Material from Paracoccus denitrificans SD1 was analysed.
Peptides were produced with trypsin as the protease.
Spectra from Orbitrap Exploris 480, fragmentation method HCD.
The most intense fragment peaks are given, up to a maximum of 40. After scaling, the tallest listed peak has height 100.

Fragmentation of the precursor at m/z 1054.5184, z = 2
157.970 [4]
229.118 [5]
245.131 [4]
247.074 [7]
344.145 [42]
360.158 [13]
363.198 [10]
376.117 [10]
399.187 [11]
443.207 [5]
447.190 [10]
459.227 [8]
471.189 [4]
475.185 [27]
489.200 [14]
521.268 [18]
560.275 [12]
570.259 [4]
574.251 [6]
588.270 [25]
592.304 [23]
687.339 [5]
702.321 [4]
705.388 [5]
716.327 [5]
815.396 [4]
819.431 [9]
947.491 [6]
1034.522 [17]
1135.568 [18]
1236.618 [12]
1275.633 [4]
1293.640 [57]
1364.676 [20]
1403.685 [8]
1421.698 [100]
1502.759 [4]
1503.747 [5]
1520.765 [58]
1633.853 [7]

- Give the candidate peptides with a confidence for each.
  VEDMIVGAGTTSQNIAGTSTR
Estimated probability: 99%
Other candidates: none

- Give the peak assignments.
  - y3, 363.198
- y5, 521.268
- y6, 592.304
- y7, 705.388
- y8, 819.431
- y9, 947.491
- y10, 1034.522
- y11, 1135.568
- y12, 1236.618
- y13, 1293.640
- y14, 1364.676
- y15, 1421.698
- y16, 1520.765
- y17, 1633.853
- b2, 229.118
- b3, 344.145
- b4, 475.185
- b5, 588.270
- b6, 687.339
- b8, 815.396
- y13-H2O, 1275.633
- y15-H2O, 1403.685
- y16-H2O, 1502.759
- y16-NH3, 1503.747
- b5-H2O, 570.259
- a4, 447.190
- a5, 560.275
- MI internal, 245.131
- DM internal, 247.074
- DMI internal, 360.158
- EDM internal, 376.117
- DMIV internal, 459.227
- EDMI internal, 489.200

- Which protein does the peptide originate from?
  TonB-dependent receptor (Pden_4382, A1BAA2), residues 479 to 499.

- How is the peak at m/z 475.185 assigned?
  The ion observed at m/z 475.185 is b4. It represents the first 4 residues (VEDM), charge 1+.

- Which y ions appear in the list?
  y3, y5, y6, y7, y8, y9, y10, y11, y12, y13, y14, y15, y16 and y17.